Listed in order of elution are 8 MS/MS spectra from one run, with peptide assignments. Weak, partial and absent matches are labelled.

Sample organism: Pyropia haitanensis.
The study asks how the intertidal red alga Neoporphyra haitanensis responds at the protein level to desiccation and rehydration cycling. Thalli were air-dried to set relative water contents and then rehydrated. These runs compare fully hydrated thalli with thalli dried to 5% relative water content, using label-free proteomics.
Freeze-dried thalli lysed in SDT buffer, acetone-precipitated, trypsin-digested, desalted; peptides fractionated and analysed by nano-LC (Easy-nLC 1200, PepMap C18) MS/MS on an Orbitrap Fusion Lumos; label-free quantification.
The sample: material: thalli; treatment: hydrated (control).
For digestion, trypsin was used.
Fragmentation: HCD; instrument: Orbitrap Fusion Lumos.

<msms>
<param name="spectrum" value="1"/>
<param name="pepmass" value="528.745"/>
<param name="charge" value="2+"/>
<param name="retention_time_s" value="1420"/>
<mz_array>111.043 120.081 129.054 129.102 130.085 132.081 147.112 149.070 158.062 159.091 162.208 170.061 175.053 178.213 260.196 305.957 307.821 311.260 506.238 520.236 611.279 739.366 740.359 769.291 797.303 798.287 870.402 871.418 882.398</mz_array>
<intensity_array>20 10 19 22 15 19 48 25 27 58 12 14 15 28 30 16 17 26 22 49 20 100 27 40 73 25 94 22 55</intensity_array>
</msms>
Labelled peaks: [(129.102, "y1-H2O+"), (130.085, "y1-NH3+"), (147.112, "y1+"), (159.091, "imm W"), (260.196, "y2+"), (520.236, "parent-NH3++"), (739.366, "y6+"), (797.303, "b6+"), (870.402, "y7+")]
Sequences that fit:
  WMQEAEIK with a sodium ion in place of a proton (+21.982 Da); the site is not settled | 90%
Protein match: Uncharacterized protein (I4F81_006901, A0ACC3C2M6)

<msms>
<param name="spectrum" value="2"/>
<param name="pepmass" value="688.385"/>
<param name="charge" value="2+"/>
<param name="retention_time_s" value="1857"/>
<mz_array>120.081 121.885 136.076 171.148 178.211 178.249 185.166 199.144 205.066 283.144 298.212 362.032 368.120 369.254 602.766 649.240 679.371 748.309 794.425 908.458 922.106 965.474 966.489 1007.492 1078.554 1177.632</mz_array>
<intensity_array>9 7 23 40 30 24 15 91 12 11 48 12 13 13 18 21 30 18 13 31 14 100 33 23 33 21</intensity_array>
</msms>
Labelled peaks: [(136.076, "imm Y"), (171.148, "a2+"), (199.144, "b2+"), (298.212, "b3+"), (679.371, "y7+"), (908.458, "y10+"), (965.474, "y11+"), (1078.554, "y12+"), (1177.632, "y13+")]
Sequences that fit:
  VVVLGGGN[+0.9840]AAGYVAK | 85%
  something else | 15%
PTMs: deamidation on N8
Chemical formula: C62H102N16O19
Intensity explained: 59%
Cleavages seen: 5 of 14
Protein match: Uncharacterized protein (I4F81_001982, A0ACC3BPG3)
Residues the ladder does not order: G6-N8, A9-K15

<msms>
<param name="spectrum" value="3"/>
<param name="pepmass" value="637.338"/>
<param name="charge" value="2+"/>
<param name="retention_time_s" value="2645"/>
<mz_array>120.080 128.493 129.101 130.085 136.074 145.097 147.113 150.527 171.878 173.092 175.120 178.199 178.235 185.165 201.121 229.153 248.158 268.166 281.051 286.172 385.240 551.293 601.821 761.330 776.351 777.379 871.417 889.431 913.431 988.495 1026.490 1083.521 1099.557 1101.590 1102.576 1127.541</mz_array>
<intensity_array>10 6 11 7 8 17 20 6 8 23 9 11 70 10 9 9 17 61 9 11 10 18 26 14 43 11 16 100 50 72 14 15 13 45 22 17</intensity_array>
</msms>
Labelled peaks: [(129.101, "y1-H2O+"), (130.085, "y1-NH3+"), (136.074, "imm Y"), (145.097, "a2+"), (147.113, "y1+"), (173.092, "b2+"), (248.158, "y2+"), (268.166, "b3-H2O+"), (286.172, "b3+"), (385.240, "b4+"), (551.293, "y9++"), (601.821, "y10++"), (776.351, "y6+"), (871.417, "y7-H2O+"), (889.431, "y7+"), (913.431, "b8+"), (988.495, "y8+"), (1099.557, "a10+"), (1101.590, "y9+"), (1127.541, "b10+")]
Sequences that fit:
  ATLVIYDDLTK and a sodium ion in place of a proton (+21.982 Da), position not fixed by the fragments | 90%

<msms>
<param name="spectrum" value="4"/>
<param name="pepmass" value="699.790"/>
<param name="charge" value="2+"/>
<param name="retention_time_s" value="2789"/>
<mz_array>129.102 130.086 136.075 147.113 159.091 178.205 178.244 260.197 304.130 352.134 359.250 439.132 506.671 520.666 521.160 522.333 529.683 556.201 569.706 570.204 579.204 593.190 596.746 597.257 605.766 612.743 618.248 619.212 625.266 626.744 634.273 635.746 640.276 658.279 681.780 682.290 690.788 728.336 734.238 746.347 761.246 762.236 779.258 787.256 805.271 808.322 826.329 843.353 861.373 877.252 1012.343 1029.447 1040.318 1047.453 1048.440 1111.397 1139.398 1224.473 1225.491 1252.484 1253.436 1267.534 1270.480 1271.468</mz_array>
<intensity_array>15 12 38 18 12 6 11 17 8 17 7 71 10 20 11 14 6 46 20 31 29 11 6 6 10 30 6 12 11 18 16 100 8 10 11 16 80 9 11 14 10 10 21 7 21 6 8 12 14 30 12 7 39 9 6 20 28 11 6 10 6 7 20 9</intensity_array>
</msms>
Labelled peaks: [(129.102, "y1-H2O+"), (130.086, "y1-NH3+"), (136.075, "imm Y"), (147.113, "y1+"), (159.091, "imm W"), (260.197, "y2+"), (352.134, "b3+"), (522.333, "y4+"), (596.746, "y9-H2O++"), (597.257, "y9-NH3++"), (605.766, "y9++"), (625.266, "y10-H2O++"), (634.273, "y10++"), (690.788, "parent-H2O++"), (734.238, "a6+"), (762.236, "b6+"), (843.353, "y7-H2O+"), (861.373, "y7+"), (877.252, "b7+"), (1029.447, "y8-H2O+"), (1040.318, "b8+"), (1047.453, "y8+"), (1111.397, "a9+"), (1139.398, "b9+"), (1224.473, "a10+"), (1252.484, "b10+"), (1267.534, "y10+")]
Sequences that fit:
  MGYWDADYVIK + a calcium ion in place of two protons (+37.947 Da) (site open) | 90%

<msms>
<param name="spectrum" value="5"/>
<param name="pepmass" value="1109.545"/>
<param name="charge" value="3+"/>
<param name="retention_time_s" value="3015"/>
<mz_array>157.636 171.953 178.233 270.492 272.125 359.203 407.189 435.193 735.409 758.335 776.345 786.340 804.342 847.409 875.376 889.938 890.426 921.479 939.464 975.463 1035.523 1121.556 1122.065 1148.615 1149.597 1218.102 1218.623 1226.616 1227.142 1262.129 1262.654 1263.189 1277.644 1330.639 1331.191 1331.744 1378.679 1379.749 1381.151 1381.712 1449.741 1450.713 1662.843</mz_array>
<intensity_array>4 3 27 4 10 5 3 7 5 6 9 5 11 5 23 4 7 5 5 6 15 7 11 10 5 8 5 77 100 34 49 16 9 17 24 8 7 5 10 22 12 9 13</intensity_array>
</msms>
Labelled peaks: nothing assigned
Sequences that fit: unknown

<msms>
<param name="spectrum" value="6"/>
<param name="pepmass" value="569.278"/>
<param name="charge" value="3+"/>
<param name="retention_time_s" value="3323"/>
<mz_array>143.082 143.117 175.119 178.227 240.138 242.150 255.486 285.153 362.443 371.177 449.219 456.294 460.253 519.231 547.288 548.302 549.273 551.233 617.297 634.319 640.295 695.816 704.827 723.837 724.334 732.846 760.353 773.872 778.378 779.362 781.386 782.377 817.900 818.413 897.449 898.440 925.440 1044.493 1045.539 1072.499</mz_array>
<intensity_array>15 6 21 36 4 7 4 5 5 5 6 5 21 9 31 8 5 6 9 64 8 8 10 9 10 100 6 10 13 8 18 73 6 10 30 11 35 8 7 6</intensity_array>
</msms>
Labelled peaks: [(143.082, "b2+"), (175.119, "y1+"), (242.150, "b3+"), (460.253, "y4+"), (547.288, "y5+"), (617.297, "y6-NH3+"), (634.319, "y6+"), (640.295, "y11++"), (695.816, "y12-NH3++"), (723.837, "y13-H2O++"), (724.334, "y13-NH3++"), (732.846, "y13++"), (760.353, "b8-H2O+"), (773.872, "y14-NH3++"), (778.378, "b8+"), (781.386, "y7+"), (782.377, "y14++"), (817.900, "y15++"), (897.449, "a9+"), (925.440, "b9+"), (1072.499, "b10+")]
Sequences that fit:
  AAVGQIESFFSSGLDR + a sodium ion in place of a proton (+21.982 Da) (site open) | 90%
Protein match: Allophycocyanin beta 18 subunit (apcF, M9PQW0)

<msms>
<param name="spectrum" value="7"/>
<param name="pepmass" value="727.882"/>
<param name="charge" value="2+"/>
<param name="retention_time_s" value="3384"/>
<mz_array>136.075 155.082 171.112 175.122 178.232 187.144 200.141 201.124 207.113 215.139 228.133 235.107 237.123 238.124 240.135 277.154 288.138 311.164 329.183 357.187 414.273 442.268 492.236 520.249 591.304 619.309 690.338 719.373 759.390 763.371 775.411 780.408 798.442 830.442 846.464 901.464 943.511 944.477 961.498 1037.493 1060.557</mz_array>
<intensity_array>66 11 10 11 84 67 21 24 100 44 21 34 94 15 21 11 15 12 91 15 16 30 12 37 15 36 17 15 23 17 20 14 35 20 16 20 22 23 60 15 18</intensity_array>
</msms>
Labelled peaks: [(136.075, "imm Y"), (171.112, "int(VA)"), (187.144, "a2+"), (200.141, "int(LN-CO)"), (207.113, "int(AY-CO)"), (215.139, "b2+"), (228.133, "int(LN)"), (235.107, "int(AY)"), (237.123, "y2+"), (329.183, "b3+"), (414.273, "a4+"), (442.268, "b4+"), (619.309, "int(PTSAYV)"), (719.373, "parent-NH3++"), (798.442, "b8+"), (944.477, "b9-NH3+"), (961.498, "b9+"), (1060.557, "b10+")]
Sequences that fit:
  TLNLPTSAYVASFA | 99%
PTMs: none
Chemical formula: C67H103N15O21
Intensity explained: 63%
Cleavages seen: 7 of 13
Termini: one end was not made by the enzyme
Residues the ladder does not order: T1-L2, P5-A8, A11-S12, F13-A14

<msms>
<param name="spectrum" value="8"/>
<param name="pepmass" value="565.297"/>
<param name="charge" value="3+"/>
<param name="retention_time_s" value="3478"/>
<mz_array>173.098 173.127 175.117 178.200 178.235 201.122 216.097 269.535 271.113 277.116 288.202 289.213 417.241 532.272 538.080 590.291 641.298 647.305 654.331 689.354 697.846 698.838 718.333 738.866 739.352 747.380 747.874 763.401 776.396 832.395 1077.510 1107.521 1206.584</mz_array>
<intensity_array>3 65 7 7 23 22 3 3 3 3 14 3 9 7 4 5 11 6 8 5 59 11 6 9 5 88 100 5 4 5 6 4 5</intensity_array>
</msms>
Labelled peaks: nothing assigned
Sequences that fit: not identified